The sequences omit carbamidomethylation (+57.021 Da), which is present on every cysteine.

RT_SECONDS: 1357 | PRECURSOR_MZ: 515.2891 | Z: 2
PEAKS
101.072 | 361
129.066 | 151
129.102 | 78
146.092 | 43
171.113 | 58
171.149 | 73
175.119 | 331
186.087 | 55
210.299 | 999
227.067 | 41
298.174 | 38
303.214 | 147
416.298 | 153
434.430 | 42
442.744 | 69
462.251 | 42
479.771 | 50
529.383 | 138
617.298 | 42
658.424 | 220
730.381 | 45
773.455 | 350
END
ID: AGQDELLKR, firm
Mods: none
Calculated monoisotopic mass: 1028.5615 Da
Matched intensity: 57%
Bonds covered: 8 of 8
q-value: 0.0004
Measured neutral mass: 1028.564 Da
Order not fixed by the main ion series: none
Annotated peaks: 101.072 a2 | 773.455 y6 | 175.119 y1 | 658.424 y5 | 416.298 y3 | 129.066 b2 | 303.214 y2 | 529.383 y4 | 442.744 y7-NH3^2+ | 186.087 int GQ | 479.771 y8^2+

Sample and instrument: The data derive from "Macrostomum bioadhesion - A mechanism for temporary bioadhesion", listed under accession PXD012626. organism=Macrostomum lignano. Conditions of this sample: strain: DV1; material: tail tissue; extract: deglycosylated. enzyme=trypsin. Mass spectrometer Q Exactive, fragmentation HCD.